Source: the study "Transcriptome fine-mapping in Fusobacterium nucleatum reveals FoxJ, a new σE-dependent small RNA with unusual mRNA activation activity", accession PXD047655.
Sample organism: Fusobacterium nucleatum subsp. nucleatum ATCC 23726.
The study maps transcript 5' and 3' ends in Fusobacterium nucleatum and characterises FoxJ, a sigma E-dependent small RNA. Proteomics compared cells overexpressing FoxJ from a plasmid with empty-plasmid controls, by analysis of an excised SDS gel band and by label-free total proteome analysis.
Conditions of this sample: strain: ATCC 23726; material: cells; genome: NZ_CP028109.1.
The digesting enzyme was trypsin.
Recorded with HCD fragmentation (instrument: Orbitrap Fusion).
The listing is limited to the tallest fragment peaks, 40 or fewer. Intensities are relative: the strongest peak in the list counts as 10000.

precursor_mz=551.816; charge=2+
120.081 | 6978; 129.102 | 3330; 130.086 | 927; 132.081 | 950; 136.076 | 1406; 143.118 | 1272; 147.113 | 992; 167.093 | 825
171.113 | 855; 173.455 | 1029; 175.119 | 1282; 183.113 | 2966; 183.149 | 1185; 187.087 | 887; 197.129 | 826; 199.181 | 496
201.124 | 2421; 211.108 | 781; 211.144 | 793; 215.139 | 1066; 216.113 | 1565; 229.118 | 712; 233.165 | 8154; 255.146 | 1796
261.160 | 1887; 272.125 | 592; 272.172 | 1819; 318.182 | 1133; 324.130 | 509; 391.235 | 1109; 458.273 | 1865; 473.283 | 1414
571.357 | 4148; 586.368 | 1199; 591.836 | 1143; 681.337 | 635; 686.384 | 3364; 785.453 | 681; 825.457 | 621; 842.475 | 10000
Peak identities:
  175.119 y1
  272.172 y2
  458.273 y4
  571.357 y5
  686.384 y6
  785.453 y7
  842.475 y8
  261.160 b2
  318.182 b3
  255.146 y2-NH3
  233.165 a2
  143.118 IG-CO internal
  171.113 IG internal
  183.113 IS-H2O internal
  197.129 VP internal
  201.124 IS internal
  229.118 DI internal
  272.125 GVD internal
  120.081 F immonium
Call: FIGVDISVPR (99%)
Modified residues: none; Elemental formula: C51H83N13O14; Monoisotopic mass: 1101.6182 Da; Backbone bonds with an ion: 7 of 9; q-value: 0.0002; Neutral mass: 1101.617 Da; Stretches of unproven order: F1-I2, S7-V8